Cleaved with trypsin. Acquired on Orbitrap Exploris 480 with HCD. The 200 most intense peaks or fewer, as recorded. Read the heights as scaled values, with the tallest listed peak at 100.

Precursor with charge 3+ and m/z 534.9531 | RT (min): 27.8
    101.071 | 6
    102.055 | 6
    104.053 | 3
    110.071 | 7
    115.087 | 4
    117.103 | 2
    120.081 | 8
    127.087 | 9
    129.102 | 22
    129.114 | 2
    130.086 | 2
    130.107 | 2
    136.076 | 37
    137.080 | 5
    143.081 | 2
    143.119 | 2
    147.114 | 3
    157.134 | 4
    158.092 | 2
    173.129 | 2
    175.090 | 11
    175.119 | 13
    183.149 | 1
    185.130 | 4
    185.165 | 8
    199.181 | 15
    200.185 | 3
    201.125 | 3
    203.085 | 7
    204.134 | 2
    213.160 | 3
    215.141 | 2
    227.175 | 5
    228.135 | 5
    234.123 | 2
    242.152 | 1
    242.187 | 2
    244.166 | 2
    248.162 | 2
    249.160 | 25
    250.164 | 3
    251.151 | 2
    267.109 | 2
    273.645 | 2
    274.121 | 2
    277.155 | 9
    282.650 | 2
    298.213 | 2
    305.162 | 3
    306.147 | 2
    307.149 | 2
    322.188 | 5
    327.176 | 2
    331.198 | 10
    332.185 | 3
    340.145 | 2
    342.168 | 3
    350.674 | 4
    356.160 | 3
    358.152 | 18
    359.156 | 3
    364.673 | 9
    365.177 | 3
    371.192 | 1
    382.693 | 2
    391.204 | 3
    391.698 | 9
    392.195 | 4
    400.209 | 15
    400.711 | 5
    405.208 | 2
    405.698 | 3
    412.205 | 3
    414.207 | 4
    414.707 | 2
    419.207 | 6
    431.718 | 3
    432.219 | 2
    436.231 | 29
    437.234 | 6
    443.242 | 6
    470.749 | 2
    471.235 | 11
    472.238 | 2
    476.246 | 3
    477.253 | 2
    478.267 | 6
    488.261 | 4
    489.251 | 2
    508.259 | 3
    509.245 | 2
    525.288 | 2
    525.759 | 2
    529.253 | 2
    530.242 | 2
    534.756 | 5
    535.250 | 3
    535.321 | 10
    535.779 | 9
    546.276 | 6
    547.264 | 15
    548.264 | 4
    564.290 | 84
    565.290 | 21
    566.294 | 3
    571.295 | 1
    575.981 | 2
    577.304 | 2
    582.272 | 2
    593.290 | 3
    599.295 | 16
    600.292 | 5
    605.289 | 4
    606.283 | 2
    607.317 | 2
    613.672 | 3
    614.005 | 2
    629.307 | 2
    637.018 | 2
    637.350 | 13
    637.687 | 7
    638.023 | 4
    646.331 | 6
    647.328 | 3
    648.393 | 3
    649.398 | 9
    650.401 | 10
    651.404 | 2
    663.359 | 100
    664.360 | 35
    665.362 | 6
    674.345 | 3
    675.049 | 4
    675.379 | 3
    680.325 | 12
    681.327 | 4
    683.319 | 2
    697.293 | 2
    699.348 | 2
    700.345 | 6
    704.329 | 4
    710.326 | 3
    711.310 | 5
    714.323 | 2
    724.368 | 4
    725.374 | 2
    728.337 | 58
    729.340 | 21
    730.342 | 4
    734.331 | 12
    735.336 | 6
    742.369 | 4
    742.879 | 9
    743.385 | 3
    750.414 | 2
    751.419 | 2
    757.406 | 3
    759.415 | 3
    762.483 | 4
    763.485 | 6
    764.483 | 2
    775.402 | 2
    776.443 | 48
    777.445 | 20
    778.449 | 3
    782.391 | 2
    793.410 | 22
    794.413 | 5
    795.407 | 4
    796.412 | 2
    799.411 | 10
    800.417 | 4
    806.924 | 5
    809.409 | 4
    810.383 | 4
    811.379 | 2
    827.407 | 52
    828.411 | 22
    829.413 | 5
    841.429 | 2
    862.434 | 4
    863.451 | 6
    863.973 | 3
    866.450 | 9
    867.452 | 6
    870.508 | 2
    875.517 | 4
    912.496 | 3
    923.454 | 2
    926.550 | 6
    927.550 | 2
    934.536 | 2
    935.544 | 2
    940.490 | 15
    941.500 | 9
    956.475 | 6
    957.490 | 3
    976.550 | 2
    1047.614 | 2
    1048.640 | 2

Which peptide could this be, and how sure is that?
YGHIQEVIVQNFR
Reliability: 99%

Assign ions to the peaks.
175.119: y1 | 322.188: y2 | 436.231: y3 | 564.290: y4 | 282.650: y4^2+ | 663.359: y5 | 332.185: y5^2+ | 776.443: y6 | 875.517: y7 | 358.152: b3 | 471.235: b4 | 599.295: b5 | 728.337: b6 | 364.673: b6^2+ | 827.407: b7 | 414.207: b7^2+ | 940.490: b8 | 470.749: b8^2+ | 158.092: y1-NH3 | 305.162: y2-NH3 | 419.207: y3-NH3 | 546.276: y4-H2O | 547.264: y4-NH3 | 646.331: y5-NH3 | 759.415: y6-NH3 | 340.145: b3-H2O | 582.272: b5-NH3 | 710.326: b6-H2O | 711.310: b6-NH3 | 356.160: b6-NH3^2+ | 810.383: b7-NH3 | 405.698: b7-NH3^2+ | 443.242: a4 | 700.345: a6 | 799.411: a7 | 912.496: a8 | 185.165: internal-VI-CO | 213.160: internal-VI | 228.135: internal-VQ | 242.152: internal-IQ | 251.151: internal-HI | 371.192: internal-IQE | 101.071: Imm-Q | 102.055: Imm-E | 110.071: Imm-H | 120.081: Imm-F | 129.114: Imm-R | 136.076: Imm-Y | 137.080: Imm-Y 13C | 359.156: b3 13C | 365.177: b6^2+ 13C | 414.707: b7^2+ 13C | 437.234: y3 13C | 472.238: b4 13C | 548.264: y4-NH3 13C | 565.290: y4 13C | 566.294: y4 13C2 | 647.328: y5-NH3 13C | 664.360: y5 13C | 665.362: y5 13C2 | 729.340: b6 13C | 730.342: b6 13C2 | 777.445: y6 13C | 778.449: y6 13C2 | 800.417: a7 13C | 828.411: b7 13C | 829.413: b7 13C2 | 941.500: b8 13C
Apparently also in the isolation window: LLALLKHELEIKEEATER [z=4] - 227.175: b2 | 298.213: b3 | 405.208: y3 | 476.246: y4 | 605.289: y5 | 734.331: y6 | 862.434: y7